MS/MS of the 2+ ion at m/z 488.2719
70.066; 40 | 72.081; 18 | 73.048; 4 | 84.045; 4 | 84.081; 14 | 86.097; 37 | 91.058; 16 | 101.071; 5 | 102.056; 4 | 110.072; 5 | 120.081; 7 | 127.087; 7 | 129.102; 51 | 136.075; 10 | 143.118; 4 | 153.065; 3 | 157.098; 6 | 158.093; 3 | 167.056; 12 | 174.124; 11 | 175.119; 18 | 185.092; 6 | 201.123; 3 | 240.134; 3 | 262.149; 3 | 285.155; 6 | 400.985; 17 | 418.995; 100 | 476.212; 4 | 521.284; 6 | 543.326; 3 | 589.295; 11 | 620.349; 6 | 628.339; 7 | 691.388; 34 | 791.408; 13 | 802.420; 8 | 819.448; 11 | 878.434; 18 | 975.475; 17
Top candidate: (cam)-VQAVQAFR
How sure: fairly high
Modified residues: carbamidomethylation on the N-terminus | Molecular formula: C43H70N14O12 | Intensity explained: 33% | Bonds covered: 5 of 7 | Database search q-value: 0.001 | Source protein: Glycine--tRNA ligase beta subunit (glyS, Q9I7B8) | Protein positions: 559-566 | Species: Pseudomonas aeruginosa | Measured neutral mass: 974.529 Da
Matched peaks:
a1	129.102
y6	691.388
imm(V)	72.081
y1	175.119
y7	819.448
y7-NH3	802.420
imm(F)	120.081
b2	285.155
y5	620.349
y4	521.284
b1	157.098
imm(Q)	101.071
imm(Q-NH3)	84.045
y1-NH3	158.093

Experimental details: Sample origin: Pseudomonas aeruginosa BWHPSA046. Sample conditions: strain: PAO1; material: total cell lysate; extract: streptavidin enrichment of desthiobiotin-clicked proteins. The digestion used trypsin. Acquired on Q Exactive Plus. Peaks come from MaxQuant's processed lists, in which most multiply charged fragments are given as 1+.